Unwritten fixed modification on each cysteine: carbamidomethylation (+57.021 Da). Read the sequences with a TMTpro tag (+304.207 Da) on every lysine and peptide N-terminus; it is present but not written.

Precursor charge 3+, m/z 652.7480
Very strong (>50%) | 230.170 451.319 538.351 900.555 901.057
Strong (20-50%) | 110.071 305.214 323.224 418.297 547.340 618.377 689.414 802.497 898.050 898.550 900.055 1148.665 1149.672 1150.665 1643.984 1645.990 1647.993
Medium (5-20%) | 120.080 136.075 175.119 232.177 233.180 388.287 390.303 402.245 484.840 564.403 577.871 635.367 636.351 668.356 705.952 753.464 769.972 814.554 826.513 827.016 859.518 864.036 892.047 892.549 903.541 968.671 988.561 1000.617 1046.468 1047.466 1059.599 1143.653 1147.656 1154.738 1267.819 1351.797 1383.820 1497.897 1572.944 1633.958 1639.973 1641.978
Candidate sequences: not identified

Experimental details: Organism of origin: Homo sapiens. The digestion used trypsin. Fragmentation: HCD; instrument: Orbitrap Exploris 480.